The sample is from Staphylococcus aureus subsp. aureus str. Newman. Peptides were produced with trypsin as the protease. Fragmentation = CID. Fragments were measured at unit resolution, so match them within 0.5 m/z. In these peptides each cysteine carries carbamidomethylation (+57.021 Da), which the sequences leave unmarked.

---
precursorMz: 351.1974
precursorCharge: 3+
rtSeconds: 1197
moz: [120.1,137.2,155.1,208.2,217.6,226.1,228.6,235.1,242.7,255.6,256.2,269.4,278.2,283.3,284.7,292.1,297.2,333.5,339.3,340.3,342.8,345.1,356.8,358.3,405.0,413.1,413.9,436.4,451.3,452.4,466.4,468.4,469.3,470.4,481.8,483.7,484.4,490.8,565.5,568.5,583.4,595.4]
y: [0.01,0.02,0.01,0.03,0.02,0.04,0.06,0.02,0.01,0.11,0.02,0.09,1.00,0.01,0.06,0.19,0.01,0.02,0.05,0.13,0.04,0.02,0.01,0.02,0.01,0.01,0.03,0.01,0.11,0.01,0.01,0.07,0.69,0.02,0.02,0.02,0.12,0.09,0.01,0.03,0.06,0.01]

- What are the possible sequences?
  AK[+8.0142]EFVENAK[+8.0142] [99%]

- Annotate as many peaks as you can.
  340.3 [y3 +NAK[+8.0142]], 469.3 [y4 +E], 568.5 [y5 +V], 284.7 [y5++], 358.3 [y6++ +F], 490.8 [y8++ +K[+8.0142]E], 484.4 [b4], 583.4 [b5 +V], 292.1 [b5++], 137.2 [y1-H2O], 451.3 [y4-H2O], 452.4 [y4-H2O 13C], 470.4 [y4 13C]